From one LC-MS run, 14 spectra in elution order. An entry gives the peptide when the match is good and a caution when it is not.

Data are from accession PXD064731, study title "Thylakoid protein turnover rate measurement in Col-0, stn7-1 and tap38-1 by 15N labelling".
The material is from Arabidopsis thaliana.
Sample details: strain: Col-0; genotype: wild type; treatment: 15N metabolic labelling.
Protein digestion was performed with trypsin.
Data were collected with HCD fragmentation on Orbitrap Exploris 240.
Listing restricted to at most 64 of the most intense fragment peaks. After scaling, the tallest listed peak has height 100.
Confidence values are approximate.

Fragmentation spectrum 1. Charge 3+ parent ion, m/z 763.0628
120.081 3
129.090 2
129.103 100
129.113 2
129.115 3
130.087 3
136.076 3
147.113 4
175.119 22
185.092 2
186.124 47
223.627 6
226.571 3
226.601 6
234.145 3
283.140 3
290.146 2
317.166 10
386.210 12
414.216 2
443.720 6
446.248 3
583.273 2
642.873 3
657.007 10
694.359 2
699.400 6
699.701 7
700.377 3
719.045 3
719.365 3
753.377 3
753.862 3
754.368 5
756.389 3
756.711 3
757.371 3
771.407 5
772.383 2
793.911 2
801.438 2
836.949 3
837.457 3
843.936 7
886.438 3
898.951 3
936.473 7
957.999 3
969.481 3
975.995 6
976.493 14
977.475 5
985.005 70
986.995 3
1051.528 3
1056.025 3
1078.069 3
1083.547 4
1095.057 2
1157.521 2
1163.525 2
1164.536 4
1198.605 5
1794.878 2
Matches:
- MGKPGQTEITLKDDLPDRDR at M+2 [very likely]
Peak labels: 129.113 R immonium, 175.119 y1, 223.627 y3²⁺, 283.140 internal PGQ, 290.146 y2, 317.166 b3, 386.210 y6²⁺, 414.216 b4, 443.720 y7²⁺, 446.248 y3, 657.007 y17³⁺, 699.701 y18³⁺, 700.377 b13²⁺, 756.389 precursor-H2O³⁺, 756.711 precursor-NH3³⁺, 771.407 y6, 843.936 y14²⁺, 886.438 y7, 898.951 y15-H2O²⁺, 936.473 y16²⁺, 975.995 y17-H2O²⁺, 976.493 y17-NH3²⁺, 985.005 y17²⁺, 1056.025 b19²⁺

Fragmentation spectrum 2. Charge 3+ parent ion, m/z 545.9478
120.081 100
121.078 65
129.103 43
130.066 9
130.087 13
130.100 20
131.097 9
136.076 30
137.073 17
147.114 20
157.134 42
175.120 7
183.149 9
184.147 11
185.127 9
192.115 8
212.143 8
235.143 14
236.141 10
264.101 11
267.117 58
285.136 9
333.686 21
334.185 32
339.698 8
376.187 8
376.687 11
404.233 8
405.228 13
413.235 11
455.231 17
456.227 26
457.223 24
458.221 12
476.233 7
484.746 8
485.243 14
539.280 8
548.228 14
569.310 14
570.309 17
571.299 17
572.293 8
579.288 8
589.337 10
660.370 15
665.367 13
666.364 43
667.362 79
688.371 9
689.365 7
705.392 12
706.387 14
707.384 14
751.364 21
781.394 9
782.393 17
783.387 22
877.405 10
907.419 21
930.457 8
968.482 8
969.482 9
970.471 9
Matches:
- KSQDFAAEVAAQTAAK [toss-up]
- QVQRLNDDPFTFR [long shot]
The evidence is split between these peptides.
Peak labels (best match): 120.081 F immonium, 129.103 y1-H2O, 130.087 y1-NH3, 147.114 y1, 572.293 y6-NH3, 589.337 y6, 660.370 y7, 877.405 b8

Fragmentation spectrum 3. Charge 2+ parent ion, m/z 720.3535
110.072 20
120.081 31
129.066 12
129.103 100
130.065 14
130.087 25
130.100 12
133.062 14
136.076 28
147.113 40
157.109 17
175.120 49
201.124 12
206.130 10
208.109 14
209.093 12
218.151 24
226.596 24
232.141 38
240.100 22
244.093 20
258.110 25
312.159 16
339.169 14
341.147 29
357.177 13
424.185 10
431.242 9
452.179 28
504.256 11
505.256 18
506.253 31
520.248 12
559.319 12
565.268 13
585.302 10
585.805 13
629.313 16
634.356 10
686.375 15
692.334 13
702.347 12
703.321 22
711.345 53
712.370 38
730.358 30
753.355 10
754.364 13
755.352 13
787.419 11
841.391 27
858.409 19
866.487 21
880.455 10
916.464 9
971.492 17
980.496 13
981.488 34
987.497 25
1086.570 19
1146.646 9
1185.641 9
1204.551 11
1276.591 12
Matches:
- QPDQLQTAD[Dehydrated]GWAK [likely]
Peak labels: 129.103 y1-H2O, 130.087 y1-NH3, 147.113 y1, 201.124 y2-NH3, 208.109 b2-H2O, 209.093 b2-NH3, 218.151 y2, 341.147 b3, 357.177 internal DQL, 452.179 b4-NH3, 565.268 b5-NH3, 629.313 y6, 692.334 b6-H2O, 711.345 precursor-H2O²⁺, 730.358 y7, 841.391 y8-NH3, 858.409 y8, 971.492 y9, 1204.551 b11-H2O

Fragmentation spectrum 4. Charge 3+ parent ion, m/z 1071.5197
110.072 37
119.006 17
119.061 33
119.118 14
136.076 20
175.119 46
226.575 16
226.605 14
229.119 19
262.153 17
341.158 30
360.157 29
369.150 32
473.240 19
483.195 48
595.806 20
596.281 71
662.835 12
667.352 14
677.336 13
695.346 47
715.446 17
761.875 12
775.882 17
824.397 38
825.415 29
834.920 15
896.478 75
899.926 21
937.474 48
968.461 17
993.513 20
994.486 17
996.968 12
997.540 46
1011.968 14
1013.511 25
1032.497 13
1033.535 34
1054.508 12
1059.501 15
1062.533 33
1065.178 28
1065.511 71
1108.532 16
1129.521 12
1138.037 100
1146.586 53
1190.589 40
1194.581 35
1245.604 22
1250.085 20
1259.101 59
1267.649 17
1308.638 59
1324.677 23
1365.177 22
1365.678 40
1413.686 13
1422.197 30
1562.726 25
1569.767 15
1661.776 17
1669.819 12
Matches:
- SSGHNLVELPNAGHHVQEDC[Carbamidomethyl]GEELGGIISR at M+1 [near certain]
Peak labels: 110.072 H immonium, 175.119 y1, 229.119 internal VE, 262.153 y2, 341.158 a4, 369.150 b4, 483.195 b5, 595.806 y11²⁺, 596.281 b6, 667.352 a7, 677.336 b7-H2O, 695.346 b7, 715.446 y7, 775.882 b15²⁺, 824.397 b8, 825.415 b16²⁺, 899.926 y16²⁺, 937.474 b9, 968.461 y17²⁺, 996.968 y18²⁺, 1013.511 y10-NH3, 1032.497 y19²⁺, 1065.178 precursor-H2O³⁺, 1065.511 precursor-NH3³⁺, 1129.521 y21-NH3²⁺, 1138.037 y21²⁺, 1190.589 y11, 1194.581 y22²⁺, 1250.085 y23-H2O²⁺, 1259.101 y23²⁺, 1308.638 y24²⁺, 1365.177 y25²⁺, 1365.678 y25²⁺ iso1, 1413.686 b14, 1422.197 y26²⁺, 1562.726 y14, 1661.776 y15

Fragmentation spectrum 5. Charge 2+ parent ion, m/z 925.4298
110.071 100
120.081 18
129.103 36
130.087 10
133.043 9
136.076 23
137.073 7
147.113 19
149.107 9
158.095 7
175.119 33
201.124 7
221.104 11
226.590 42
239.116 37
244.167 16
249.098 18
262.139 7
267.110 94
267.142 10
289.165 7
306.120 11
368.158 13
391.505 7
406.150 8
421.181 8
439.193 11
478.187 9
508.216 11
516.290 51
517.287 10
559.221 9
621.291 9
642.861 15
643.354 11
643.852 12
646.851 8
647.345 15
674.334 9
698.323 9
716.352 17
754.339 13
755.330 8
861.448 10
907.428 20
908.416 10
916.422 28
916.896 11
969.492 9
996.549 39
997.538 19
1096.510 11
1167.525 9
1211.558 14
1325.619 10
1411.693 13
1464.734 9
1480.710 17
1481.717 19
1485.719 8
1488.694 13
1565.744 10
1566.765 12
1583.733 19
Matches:
- HETASIDQFSW[Dioxidation]GVANR [very likely]
Peak labels: 110.071 H immonium, 120.081 F immonium, 158.095 y1-NH3, 175.119 y1, 201.124 internal SI, 239.116 a2, 249.098 b2-H2O, 267.110 b2, 289.165 y2, 368.158 b3, 421.181 b4-H2O, 439.193 b4, 508.216 b5-H2O, 516.290 y5, 621.291 b6-H2O, 754.339 b7, 916.422 precursor-H2O²⁺, 1096.510 y9, 1211.558 y10, 1565.744 y14-H2O, 1583.733 y14

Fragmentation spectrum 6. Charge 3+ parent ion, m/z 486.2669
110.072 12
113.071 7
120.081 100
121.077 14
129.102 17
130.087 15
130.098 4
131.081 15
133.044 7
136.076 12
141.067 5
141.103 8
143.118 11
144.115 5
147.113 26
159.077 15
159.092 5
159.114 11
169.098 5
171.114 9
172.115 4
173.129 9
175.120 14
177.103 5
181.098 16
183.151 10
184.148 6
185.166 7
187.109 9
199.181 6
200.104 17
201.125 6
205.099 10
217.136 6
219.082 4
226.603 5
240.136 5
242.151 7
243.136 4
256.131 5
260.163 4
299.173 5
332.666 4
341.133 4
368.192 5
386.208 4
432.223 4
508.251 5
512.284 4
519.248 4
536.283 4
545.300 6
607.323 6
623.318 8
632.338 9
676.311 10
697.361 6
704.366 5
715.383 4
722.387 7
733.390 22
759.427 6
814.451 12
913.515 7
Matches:
- ASS[Dehydrated]VAQVVTSLQER [toss-up]
- ASSVAQVVT[Dehydrated]SLQER [long shot]
- AS[Dehydrated]SVAQVVTSLQER [long shot]
Same sequence; the site is what is uncertain.
Peak labels (best match): 131.081 a2, 141.067 b2-H2O, 159.077 b2, 175.120 y1, 200.104 a3, 240.136 internal S[Dehydrated]VA, 256.131 internal SS[Dehydrated]V, 299.173 internal VAQ, 368.192 internal S[Dehydrated]VAQ, 432.223 y3, 508.251 b6-H2O, 545.300 y4, 607.323 b7-H2O, 632.338 y5, 715.383 y6-H2O, 733.390 y6, 814.451 y7-H2O, 913.515 y8-H2O

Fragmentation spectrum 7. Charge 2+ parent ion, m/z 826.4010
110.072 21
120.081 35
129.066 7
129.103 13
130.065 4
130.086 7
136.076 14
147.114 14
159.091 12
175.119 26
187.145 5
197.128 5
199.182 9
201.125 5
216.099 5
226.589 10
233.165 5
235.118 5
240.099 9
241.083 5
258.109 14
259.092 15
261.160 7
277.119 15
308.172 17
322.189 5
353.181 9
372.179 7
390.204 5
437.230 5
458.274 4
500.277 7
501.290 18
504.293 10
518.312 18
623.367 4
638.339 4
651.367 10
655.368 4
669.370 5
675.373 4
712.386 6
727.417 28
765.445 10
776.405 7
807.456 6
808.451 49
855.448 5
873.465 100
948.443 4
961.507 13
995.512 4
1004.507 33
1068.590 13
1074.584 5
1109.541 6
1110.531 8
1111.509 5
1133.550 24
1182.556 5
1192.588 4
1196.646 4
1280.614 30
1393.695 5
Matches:
- EQIFEMPTGGAAIMR at M+1 [very likely]
- EQ[Deamidated]IFEMPTGGAAIMR [long shot]
Deamidation and a 13C precursor both add about 1 Da.
Peak labels (best match): 120.081 F immonium, 175.119 y1, 216.099 internal TGG, 240.099 b2-H2O, 241.083 b2-NH3, 258.109 b2, 353.181 b3-H2O, 390.204 internal IFE, 437.230 y9²⁺, 675.373 y7, 776.405 y8, 855.448 y9-H2O, 873.465 y9, 1004.507 y10, 1133.550 y11, 1280.614 y12, 1393.695 y13

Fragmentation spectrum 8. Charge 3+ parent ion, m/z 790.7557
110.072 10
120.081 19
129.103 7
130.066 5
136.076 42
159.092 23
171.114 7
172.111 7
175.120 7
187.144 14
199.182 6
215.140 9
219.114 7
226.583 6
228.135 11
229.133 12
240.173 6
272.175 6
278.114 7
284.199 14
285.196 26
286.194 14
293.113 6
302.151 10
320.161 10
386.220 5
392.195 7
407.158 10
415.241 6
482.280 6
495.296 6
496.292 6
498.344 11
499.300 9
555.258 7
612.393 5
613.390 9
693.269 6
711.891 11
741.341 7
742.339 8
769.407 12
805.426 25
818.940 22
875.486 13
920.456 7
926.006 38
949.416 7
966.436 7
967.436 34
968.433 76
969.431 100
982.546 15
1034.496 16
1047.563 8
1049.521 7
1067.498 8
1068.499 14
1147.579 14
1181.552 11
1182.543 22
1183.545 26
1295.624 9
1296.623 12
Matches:
- GGYEITIVDASN[Ammonia-loss]GREVIDIIPR [long shot]
Peak labels: 136.076 Y immonium, 175.120 y1, 272.175 y2, 278.114 b3, 407.158 b4, 498.344 y4, 711.891 y13²⁺, 769.407 y14²⁺, 818.940 y15²⁺, 875.486 y16²⁺, 926.006 y17²⁺, 982.546 y18²⁺

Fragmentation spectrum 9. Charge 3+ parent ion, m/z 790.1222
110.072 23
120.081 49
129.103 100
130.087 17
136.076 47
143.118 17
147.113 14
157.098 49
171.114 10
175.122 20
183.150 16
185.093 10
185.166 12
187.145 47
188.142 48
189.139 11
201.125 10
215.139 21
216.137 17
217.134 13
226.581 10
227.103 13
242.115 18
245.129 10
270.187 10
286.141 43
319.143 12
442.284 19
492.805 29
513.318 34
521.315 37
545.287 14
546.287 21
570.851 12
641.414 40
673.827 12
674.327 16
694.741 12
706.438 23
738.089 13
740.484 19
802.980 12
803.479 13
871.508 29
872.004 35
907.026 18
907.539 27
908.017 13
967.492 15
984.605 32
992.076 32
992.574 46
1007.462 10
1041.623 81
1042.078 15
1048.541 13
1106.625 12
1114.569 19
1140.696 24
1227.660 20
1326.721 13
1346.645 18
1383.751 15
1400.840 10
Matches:
- GVEVGLAHGFFLVGPFVKAGPLR at M+1 [near certain]
Peak labels: 110.072 H immonium, 120.081 F immonium, 129.103 a2, 143.118 internal GL-CO, 157.098 b2, 171.114 internal GL, 175.122 y1, 217.134 internal PF-CO, 245.129 internal PF, 286.141 b3, 442.284 y4, 492.805 y9²⁺, 513.318 y5, 521.315 y10²⁺, 570.851 y11²⁺, 641.414 y6, 694.741 y20³⁺, 740.484 y7, 802.980 y15²⁺, 803.479 y15²⁺ iso1, 871.508 y16²⁺, 872.004 y16²⁺ iso1, 907.026 y17²⁺, 967.492 b10, 984.605 y9, 992.076 y19²⁺, 992.574 y19²⁺ iso1, 1041.623 y10, 1114.569 b11, 1140.696 y11, 1227.660 b12, 1326.721 b13, 1383.751 b14, 1400.840 y13

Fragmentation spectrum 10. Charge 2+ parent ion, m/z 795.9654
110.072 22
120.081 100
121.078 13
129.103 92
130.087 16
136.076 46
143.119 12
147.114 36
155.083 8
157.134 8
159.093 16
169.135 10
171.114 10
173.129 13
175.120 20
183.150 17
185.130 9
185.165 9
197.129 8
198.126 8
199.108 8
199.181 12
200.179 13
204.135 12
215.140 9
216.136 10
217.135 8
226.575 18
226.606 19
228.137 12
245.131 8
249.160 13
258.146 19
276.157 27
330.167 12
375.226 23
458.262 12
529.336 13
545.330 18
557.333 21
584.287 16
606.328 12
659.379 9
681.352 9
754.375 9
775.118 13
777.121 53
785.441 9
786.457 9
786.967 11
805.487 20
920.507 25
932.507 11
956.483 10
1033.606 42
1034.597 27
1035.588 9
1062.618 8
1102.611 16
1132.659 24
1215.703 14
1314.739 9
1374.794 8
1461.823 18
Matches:
- KSELVLDFLGLVEK at M+1 [near certain]
Peak labels: 120.081 F immonium, 129.103 y1-H2O, 130.087 y1-NH3, 143.119 internal LG-CO, 147.114 y1, 171.114 internal LG, 198.126 b2-H2O, 199.108 b2-NH3, 216.136 b2, 258.146 y2-H2O, 276.157 y2, 330.167 internal SEL, 375.226 y3, 458.262 b4, 529.336 a5, 545.330 y5, 557.333 b5, 785.441 b7, 786.457 precursor-H2O²⁺, 805.487 y7, 920.507 y8, 932.507 b8, 1033.606 y9, 1102.611 b10, 1132.659 y10, 1215.703 b11, 1374.794 y12, 1461.823 y13

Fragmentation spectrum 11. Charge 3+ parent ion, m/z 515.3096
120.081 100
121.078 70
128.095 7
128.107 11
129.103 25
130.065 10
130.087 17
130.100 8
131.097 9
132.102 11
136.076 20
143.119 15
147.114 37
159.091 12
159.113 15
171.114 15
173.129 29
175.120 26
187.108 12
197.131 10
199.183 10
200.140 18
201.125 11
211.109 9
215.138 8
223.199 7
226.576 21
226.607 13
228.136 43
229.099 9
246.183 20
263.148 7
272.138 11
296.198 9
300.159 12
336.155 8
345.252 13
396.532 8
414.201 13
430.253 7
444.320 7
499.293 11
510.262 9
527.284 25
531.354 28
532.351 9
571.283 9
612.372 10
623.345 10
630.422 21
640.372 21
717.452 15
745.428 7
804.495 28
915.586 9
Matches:
- INIEGIVSSVSVVVK at M+1 [near certain]
Peak labels: 129.103 y1-H2O, 130.087 y1-NH3, 147.114 y1, 173.129 y3²⁺, 200.140 a2, 211.109 b2-NH3, 228.136 b2, 246.183 y2, 300.159 internal IEG, 345.252 y3, 414.201 internal NIEG, 444.320 y4, 499.293 a5, 510.262 b5-NH3, 527.284 b5, 531.354 y5, 612.372 a6, 623.345 b6-NH3, 630.422 y6, 640.372 b6, 717.452 y7, 804.495 y8

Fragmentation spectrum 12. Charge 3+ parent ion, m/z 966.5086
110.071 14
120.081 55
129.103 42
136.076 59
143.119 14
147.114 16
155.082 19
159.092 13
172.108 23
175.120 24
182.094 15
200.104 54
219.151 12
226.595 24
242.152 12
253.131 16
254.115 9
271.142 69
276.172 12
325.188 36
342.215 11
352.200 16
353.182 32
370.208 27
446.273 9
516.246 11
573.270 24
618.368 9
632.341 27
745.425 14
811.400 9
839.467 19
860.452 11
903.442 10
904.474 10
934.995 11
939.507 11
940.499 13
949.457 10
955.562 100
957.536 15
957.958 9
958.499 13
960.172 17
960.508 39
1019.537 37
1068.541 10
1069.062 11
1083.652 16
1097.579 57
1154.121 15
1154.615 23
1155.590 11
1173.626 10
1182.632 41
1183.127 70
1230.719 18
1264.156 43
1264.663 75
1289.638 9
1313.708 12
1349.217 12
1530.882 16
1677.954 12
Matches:
- QAAVYGLGVC[Carbamidomethyl]AEFGGSVFKPLIGEALSR at M+1 [near certain]
Peak labels: 120.081 F immonium, 136.076 Y immonium, 172.108 a2, 175.120 y1, 182.094 b2-H2O, 200.104 b2, 242.152 internal AAV, 253.131 b3-H2O, 254.115 b3-NH3, 271.142 b3, 276.172 internal FK, 342.215 a4, 352.200 b4-H2O, 353.182 b4-NH3, 370.208 b4, 446.273 y4, 516.246 b5-NH3, 573.270 b6-NH3, 632.341 y6, 745.425 y7, 839.467 y16²⁺, 939.507 y18²⁺, 955.562 y9, 960.172 precursor-H2O³⁺, 960.508 precursor-NH3³⁺, 1019.537 y19²⁺, 1069.062 y20²⁺, 1083.652 y10, 1097.579 y21²⁺, 1154.121 y22²⁺, 1154.615 y22²⁺ iso1, 1173.626 y23-H2O²⁺, 1182.632 y23²⁺, 1183.127 y23²⁺ iso1, 1230.719 y11, 1264.156 y24²⁺, 1264.663 y24²⁺ iso1, 1313.708 y25²⁺, 1349.217 y26²⁺, 1530.882 y15, 1677.954 y16

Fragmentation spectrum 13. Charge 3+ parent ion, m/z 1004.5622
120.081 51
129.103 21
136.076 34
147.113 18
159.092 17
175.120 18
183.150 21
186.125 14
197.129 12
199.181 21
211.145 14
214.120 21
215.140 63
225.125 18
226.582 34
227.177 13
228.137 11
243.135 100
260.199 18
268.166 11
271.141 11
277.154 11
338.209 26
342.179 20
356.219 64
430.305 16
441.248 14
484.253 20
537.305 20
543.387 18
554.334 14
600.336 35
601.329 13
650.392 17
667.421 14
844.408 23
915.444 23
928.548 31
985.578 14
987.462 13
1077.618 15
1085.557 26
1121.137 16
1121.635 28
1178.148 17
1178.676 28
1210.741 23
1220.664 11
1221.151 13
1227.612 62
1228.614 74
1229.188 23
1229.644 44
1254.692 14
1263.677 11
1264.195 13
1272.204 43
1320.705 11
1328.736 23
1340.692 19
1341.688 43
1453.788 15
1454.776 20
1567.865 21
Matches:
- EIILSTNSGQIGVLAN[Ammonia-loss]HAPIATAVDIGILK [long shot]
Peak labels: 129.103 y1-H2O, 147.113 y1, 215.140 a2, 225.125 b2-H2O, 243.135 b2, 260.199 y2, 338.209 b3-H2O, 356.219 b3, 430.305 y4, 543.387 y5, 928.548 y19²⁺, 1077.618 y22²⁺, 1121.137 y23²⁺, 1121.635 y23²⁺ iso1, 1178.148 y24²⁺, 1210.741 y12, 1263.677 y26-NH3²⁺, 1272.204 y26²⁺, 1328.736 y27²⁺

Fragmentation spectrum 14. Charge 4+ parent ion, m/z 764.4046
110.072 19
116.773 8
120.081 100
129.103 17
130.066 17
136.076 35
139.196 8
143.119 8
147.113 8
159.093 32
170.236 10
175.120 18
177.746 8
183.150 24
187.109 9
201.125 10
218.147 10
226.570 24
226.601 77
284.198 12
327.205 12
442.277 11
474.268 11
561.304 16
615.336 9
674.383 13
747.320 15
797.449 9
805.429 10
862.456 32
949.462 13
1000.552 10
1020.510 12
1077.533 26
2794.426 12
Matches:
- VDDKYAIGSLAFAGVVALWGSAGMISAIDR at M+1 [very likely]
Peak labels: 120.081 F immonium, 136.076 Y immonium, 159.093 W immonium, 175.120 y1, 187.109 a2, 201.125 internal SL, 284.198 internal VAL, 327.205 internal AGVV, 474.268 y4, 561.304 y5, 674.383 y6, 805.429 y7, 862.456 y8, 949.462 b9, 1020.510 y10, 1077.533 y11